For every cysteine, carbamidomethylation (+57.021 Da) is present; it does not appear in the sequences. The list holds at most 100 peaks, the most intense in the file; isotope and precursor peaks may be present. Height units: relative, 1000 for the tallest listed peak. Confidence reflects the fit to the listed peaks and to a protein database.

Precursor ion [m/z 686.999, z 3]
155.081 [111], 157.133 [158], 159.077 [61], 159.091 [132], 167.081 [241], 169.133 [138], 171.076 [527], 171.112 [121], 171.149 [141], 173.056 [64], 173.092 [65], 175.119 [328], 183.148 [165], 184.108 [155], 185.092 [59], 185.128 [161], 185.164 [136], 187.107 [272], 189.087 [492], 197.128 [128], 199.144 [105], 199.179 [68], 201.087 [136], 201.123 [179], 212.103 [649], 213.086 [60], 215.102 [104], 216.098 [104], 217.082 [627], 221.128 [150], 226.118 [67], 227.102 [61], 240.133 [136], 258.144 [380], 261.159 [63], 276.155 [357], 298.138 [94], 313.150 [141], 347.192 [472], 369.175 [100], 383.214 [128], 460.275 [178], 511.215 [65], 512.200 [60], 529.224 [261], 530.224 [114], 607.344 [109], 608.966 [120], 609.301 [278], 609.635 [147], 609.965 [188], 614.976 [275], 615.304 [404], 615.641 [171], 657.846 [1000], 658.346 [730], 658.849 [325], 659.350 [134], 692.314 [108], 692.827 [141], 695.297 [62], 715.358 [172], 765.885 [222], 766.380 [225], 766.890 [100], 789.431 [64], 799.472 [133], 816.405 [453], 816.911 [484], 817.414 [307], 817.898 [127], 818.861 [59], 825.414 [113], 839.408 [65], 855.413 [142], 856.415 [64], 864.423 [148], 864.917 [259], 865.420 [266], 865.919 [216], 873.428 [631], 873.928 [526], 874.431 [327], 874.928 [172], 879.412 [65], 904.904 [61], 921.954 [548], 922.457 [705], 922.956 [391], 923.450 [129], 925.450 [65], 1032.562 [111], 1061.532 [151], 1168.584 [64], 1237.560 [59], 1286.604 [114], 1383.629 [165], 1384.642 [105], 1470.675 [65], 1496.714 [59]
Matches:
  TDPNTTDYRGLSMFLAEK [99%]
Elemental formula: C89H139N23O31S | Calculated mass: 2057.9728 Da | Explained intensity: 58% | Protein: Isobutyryl-CoA dehydrogenase (SPO0693, Q5LVK7) | Location: 347-364 | Residues whose order the peaks leave open: T1-D2, Y8-L11, S12-M13, E17-K18
Matched peaks: a_2 189.09, b_2 217.08, y_2-H2O 258.14, y_2 276.16, int PNT 313.15, y_3 347.19, y_4 460.28, b_5-H2O 511.22, b_5-NH3 512.20, b_5 529.22, b_5 iso1 530.22, y_5 607.34, y_16^3 614.98, y_11^2 657.85, y_11^2 iso1 658.35, y_11^2 iso2 658.85, y_11^2 iso3 659.35, y_12^2 715.36, y_13^2 765.89, y_13^2 iso1 766.38, y_14^2 816.41, y_14^2 iso1 816.91, y_14^2 iso2 817.41, y_7 825.41, y_15-H2O^2 864.42, y_15-NH3^2 864.92, y_15-NH3^2 iso1 865.42, y_15-NH3^2 iso2 865.92, y_15^2 873.43, y_15^2 iso1 873.93, y_15^2 iso2 874.43, y_15^2 iso3 874.93, y_16^2 921.95, y_16^2 iso1 922.46, y_16^2 iso2 922.96, y_16^2 iso3 923.45

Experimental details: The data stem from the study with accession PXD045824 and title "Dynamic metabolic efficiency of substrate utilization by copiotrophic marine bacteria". Species listed for the study: Alteromonas macleodii and Ruegeria pomeroyi DSS-3. Experimental condition: strain: DSS-3; material: cells; medium: acetate. Digestion was done with trypsin. MS/MS acquired on Orbitrap Fusion.